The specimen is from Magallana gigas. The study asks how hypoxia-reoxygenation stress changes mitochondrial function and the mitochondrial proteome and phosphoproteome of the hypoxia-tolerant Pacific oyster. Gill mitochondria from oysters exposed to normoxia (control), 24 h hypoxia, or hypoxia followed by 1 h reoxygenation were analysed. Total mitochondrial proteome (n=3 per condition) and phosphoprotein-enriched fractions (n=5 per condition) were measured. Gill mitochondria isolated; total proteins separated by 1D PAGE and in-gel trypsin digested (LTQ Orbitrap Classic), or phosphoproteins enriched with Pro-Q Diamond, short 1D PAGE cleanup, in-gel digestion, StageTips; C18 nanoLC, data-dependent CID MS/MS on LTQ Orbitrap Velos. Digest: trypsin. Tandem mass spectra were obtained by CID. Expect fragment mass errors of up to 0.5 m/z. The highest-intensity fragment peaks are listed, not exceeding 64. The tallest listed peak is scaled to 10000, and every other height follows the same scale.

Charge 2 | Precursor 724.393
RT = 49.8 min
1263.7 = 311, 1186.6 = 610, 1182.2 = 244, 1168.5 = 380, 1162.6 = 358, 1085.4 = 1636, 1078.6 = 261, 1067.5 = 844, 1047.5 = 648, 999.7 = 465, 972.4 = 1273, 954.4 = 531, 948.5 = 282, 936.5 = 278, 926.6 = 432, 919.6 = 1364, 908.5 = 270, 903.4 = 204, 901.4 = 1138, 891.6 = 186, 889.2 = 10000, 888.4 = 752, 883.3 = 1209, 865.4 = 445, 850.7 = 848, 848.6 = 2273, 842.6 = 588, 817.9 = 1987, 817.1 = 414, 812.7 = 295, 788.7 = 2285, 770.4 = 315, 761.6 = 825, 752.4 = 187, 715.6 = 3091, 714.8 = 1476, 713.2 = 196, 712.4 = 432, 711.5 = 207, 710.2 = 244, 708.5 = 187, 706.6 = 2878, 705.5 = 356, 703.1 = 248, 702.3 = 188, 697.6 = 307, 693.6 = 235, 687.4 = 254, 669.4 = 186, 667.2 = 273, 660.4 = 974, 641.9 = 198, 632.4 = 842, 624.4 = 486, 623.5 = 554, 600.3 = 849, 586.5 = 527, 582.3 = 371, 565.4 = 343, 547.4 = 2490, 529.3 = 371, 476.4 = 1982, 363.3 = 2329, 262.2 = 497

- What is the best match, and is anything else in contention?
  1. ALTDQASTLALTSR	0.99

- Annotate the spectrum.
  715.6	p-H2O++
547.4	y_5
363.3	y_3
848.6	y_8
476.4	y_4
1085.4	b_11
919.6	y_9
972.4	b_10
883.3	b_9-H2O
901.4	b_9
660.4	y_6
600.3	b_6
1067.5	b_11-H2O
632.4	y_12++
761.6	y_7
1047.5	y_10
1186.6	b_12
954.4	b_10-H2O
262.2	y_2
582.3	b_6-H2O
1162.6	y_11
770.4	b_8-H2O
1263.7	y_12
687.4	b_7
669.4	b_7-H2O

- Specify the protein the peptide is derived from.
  Ornithine aminotransferase (A0A8W8IR71), residues 125 to 138 (not unique: other genes encoding it, 3).

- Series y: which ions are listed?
  y2, y3, y4, y5, y6, y7, y8, y9, y10, y11 and y12.

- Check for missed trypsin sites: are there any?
  Missed cleavages: none.

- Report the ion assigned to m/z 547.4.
  Ion y_5 is the peak at m/z 547.4: the last 5 residues (ALTSR), charge 1+.